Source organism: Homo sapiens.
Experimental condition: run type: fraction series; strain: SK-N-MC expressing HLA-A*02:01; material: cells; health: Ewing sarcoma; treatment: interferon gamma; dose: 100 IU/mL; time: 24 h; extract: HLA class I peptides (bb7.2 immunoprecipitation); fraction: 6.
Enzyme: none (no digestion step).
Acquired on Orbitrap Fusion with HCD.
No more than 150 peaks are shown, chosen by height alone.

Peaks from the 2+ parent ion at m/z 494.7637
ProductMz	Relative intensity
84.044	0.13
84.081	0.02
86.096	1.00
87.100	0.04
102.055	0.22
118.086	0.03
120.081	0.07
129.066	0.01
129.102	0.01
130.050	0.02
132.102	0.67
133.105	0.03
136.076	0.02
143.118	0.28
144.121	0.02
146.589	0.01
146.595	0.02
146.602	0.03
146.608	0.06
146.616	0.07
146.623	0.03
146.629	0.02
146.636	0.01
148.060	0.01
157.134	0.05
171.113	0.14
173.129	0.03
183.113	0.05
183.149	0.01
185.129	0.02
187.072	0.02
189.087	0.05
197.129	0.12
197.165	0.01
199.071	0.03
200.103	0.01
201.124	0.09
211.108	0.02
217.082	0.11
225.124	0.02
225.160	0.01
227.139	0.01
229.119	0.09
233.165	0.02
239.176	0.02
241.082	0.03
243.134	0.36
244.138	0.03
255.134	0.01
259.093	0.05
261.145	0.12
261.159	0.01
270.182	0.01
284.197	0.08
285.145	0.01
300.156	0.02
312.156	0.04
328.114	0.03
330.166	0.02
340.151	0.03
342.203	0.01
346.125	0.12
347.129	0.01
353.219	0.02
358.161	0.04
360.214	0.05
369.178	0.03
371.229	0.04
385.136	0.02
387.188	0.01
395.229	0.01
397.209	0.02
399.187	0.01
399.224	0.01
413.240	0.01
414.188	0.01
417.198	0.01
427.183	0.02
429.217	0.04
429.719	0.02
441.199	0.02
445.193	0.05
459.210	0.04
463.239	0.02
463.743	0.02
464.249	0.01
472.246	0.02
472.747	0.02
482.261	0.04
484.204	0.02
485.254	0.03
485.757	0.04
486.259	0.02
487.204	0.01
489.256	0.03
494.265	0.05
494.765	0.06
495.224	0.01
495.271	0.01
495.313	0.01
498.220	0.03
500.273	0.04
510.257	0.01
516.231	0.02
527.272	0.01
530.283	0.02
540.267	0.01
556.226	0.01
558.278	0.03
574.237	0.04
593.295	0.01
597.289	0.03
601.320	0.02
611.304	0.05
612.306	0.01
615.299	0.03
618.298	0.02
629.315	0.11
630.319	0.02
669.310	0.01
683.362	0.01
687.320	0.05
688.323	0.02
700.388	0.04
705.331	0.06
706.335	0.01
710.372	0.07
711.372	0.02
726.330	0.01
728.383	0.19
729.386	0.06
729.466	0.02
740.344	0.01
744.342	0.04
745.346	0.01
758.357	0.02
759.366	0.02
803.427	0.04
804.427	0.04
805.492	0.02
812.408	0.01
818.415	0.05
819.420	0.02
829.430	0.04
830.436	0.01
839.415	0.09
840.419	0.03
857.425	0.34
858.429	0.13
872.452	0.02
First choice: GLLSEEVEL
Certainty: 0.99
PTMs: none; Chemical formula: C43H73N9O17; Theoretical neutral mass: 987.5124 Da; Intensity explained: 76%; Cleavages seen: 7 of 8; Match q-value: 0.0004; Residues the ladder does not order: G1-L2
Peaks accounted for:
84.044,imm E-H2O
86.096,imm L/I
87.100,imm L/I iso1
102.055,imm E
132.102,y1
133.105,y1 iso1
143.118,a2
144.121,a2 iso1
171.113,b2
173.129,int LS-CO
183.113,int LS-H2O
189.087,int SE-CO
199.071,int SE-H2O
201.124,int LS
211.108,int EV-H2O
217.082,int SE
229.119,int EV
241.082,int EE-H2O
243.134,y2-H2O
244.138,y2-H2O iso1
259.093,int EE
261.145,y2
284.197,b3
312.156,int LSE-H2O
328.114,int SEE-H2O
330.166,int LSE
340.151,int EEV-H2O
342.203,y3-H2O
346.125,int SEE
347.129,int SEE iso1
353.219,b4-H2O
358.161,int EEV
360.214,y3
371.229,b4
445.193,int SEEV
459.210,int LSEE
482.261,b5-H2O
485.757,p-H2O^2
486.259,p-H2O^2 iso1
487.204,int EEVE
489.256,y4
494.765,p^2
495.271,p^2 iso1
500.273,b5
601.320,a6
611.304,b6-H2O
612.306,b6-H2O iso1
618.298,y5
629.315,b6
630.319,b6 iso1
687.320,y6-H2O
688.323,y6-H2O iso1
700.388,a7
705.331,y6
706.335,y6 iso1
710.372,b7-H2O
711.372,b7-H2O iso1
728.383,b7
729.386,b7 iso1
818.415,y7
819.420,y7 iso1
829.430,a8
830.436,a8 iso1
839.415,b8-H2O
840.419,b8-H2O iso1
857.425,b8
858.429,b8 iso1